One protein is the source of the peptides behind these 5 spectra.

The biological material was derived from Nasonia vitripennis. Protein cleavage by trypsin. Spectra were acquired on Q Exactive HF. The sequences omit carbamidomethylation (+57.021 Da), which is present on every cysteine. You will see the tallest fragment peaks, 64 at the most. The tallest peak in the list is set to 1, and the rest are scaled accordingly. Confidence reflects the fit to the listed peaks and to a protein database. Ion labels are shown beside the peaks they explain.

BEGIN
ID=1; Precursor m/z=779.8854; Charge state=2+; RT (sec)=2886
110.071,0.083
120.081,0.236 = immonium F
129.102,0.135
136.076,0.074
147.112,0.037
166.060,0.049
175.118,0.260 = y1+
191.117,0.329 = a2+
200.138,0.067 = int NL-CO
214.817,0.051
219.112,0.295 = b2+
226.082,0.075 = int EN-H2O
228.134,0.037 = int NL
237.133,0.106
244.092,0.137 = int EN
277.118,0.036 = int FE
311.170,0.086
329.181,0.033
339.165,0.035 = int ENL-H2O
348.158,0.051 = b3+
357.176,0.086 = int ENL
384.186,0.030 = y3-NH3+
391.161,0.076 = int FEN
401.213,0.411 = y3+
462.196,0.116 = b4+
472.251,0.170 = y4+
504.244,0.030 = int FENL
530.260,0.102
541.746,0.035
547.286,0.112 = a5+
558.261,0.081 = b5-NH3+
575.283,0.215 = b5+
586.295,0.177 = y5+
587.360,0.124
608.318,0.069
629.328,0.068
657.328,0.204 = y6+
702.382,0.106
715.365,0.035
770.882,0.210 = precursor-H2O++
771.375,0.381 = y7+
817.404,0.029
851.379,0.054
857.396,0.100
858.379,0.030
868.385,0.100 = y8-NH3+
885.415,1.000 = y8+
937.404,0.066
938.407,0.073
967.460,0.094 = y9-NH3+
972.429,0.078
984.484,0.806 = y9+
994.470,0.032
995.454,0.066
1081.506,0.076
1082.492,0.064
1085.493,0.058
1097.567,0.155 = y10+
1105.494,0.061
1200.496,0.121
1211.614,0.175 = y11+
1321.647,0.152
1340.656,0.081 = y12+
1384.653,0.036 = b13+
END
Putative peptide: AFENLVNNANAPER
How sure: 99%
Other possibilities: none

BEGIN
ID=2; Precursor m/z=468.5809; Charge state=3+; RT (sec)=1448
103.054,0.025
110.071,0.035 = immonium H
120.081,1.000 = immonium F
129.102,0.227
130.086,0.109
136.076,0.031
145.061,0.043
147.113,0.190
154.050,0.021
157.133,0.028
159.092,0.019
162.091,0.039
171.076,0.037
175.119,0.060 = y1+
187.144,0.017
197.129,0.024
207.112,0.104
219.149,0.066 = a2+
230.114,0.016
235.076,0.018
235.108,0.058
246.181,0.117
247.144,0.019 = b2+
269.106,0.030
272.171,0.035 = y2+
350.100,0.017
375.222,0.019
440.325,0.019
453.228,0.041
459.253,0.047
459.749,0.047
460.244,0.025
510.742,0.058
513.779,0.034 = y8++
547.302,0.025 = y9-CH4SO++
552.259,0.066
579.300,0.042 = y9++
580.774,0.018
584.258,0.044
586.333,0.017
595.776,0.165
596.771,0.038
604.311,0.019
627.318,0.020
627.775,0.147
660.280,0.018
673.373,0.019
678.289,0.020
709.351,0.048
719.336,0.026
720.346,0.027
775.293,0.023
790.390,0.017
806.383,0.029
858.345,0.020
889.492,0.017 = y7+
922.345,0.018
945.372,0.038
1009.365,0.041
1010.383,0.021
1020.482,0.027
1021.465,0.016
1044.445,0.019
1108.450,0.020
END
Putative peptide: FVMHTM[+15.9949]QIKPR
How sure: 99%
Other possibilities: none

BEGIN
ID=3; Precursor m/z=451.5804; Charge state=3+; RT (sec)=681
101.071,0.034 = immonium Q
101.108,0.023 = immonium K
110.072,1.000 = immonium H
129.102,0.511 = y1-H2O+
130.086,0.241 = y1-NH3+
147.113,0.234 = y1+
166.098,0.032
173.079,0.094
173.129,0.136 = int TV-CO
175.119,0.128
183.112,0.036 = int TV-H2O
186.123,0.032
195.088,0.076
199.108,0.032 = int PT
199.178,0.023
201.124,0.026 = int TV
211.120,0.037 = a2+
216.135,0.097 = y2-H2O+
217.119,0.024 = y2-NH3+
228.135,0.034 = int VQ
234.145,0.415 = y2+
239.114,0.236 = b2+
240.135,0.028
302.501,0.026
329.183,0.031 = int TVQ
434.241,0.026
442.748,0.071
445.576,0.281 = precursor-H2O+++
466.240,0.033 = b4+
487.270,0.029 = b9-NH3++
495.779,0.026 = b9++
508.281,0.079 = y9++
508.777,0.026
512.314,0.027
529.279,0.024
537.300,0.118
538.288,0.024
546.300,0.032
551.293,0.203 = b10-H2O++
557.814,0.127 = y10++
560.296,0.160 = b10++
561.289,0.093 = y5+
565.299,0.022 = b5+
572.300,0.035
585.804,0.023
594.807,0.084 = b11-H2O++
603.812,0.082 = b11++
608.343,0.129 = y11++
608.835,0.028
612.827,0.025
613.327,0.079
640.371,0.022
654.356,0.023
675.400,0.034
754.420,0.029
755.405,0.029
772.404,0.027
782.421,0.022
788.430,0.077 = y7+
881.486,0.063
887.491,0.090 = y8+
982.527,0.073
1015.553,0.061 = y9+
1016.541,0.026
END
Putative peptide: HTVQVARPTESK
How sure: 99%
Other possibilities: none

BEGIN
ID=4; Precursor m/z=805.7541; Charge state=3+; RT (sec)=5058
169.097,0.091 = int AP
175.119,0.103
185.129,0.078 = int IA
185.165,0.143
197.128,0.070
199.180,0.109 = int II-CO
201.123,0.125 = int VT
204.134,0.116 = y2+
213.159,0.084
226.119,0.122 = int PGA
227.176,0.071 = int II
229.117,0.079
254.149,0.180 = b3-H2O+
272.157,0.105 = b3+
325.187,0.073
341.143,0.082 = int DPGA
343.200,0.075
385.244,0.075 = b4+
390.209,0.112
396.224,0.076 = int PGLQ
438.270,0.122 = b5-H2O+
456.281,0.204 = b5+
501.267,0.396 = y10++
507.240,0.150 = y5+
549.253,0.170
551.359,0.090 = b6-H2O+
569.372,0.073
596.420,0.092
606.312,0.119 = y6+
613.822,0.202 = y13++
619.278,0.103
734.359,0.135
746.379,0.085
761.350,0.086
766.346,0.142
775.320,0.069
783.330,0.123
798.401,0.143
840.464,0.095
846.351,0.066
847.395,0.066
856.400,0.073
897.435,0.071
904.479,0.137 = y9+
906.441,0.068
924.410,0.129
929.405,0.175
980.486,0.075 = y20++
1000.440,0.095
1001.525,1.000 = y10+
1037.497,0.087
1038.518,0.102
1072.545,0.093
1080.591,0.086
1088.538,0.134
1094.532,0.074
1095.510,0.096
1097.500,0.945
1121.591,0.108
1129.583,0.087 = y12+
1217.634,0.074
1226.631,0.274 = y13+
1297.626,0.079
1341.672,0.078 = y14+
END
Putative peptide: GTIIAIFDSGVDPGAPGLQVTSDGK
How sure: 99%
Other possibilities: none

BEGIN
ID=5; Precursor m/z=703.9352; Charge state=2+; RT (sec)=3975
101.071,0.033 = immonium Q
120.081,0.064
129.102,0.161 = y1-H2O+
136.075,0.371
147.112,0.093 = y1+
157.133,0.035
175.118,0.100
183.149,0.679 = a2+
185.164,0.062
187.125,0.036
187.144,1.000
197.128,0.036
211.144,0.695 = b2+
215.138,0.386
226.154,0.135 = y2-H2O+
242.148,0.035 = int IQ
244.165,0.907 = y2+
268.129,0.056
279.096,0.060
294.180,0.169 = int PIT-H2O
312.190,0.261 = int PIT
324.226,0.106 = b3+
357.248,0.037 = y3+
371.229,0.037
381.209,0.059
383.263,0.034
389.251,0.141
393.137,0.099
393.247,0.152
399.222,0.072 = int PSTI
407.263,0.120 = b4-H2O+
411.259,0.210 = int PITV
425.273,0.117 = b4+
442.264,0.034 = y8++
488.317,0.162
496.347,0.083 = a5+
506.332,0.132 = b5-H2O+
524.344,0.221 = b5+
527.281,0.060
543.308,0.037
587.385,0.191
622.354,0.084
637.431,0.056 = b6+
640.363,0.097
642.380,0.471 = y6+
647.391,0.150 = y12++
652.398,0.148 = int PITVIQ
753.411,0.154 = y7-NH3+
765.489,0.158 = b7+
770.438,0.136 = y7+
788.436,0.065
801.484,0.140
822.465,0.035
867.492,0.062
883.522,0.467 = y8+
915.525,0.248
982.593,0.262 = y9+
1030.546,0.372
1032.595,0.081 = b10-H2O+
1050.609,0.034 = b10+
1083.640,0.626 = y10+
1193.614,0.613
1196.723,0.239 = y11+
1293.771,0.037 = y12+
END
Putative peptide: IPITVIQPSTIPK
How sure: 99%
Other possibilities: none
Apparently also in the isolation window: TLYDNVDVVTIR (2+, m/z 704.38): y1+ at 175.118; b2+ at 215.138; y3+ at 389.251; y4+ at 488.317; y5+ at 587.385; y7+ at 801.484; y8+ at 915.525; y9+ at 1030.546; y10+ at 1193.614

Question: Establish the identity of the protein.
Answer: Tripeptidyl-peptidase 2 (100122357, A0A7M7IQV3).

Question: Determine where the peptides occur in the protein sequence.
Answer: GTIIAIFDSGVDPGAPGLQVTSDGK (37-61), AFENLVNNANAPER (511-524), IPITVIQPSTIPK (637-649), FVMHTMQIKPR (697-707), HTVQVARPTESK (801-812).

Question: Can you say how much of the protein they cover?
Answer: Sequence coverage: 75/1272 residues, 6%.